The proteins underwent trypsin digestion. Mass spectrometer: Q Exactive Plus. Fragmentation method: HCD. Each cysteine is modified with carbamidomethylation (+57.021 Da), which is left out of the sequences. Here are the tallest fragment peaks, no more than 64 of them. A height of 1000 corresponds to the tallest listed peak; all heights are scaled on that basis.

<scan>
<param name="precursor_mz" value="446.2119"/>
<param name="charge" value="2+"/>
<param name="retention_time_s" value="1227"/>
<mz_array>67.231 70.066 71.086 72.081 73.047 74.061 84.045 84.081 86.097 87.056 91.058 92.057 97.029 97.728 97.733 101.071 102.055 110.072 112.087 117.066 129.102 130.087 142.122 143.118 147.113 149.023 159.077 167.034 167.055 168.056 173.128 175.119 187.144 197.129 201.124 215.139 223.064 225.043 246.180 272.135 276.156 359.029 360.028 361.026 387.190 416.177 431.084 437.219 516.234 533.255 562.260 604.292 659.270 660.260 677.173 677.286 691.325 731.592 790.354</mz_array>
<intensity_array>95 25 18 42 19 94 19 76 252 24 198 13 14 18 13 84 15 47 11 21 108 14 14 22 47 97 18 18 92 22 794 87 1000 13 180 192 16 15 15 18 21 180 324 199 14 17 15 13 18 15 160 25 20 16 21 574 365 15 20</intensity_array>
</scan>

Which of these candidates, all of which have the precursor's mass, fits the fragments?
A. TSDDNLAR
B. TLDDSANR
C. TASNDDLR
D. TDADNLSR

Option B.

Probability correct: 98%
Matched peaks:
mz,ion
74.061,a1
86.097,imm. L/I
87.056,imm. N
112.087,imm. R-NH3
159.077,internal-SA
175.119,y1
187.144,a2
197.129,b2-H2O
215.139,b2
272.135,y2-NH3
562.260,y5
659.270,y6-H2O
660.260,y6-NH3
677.286,y6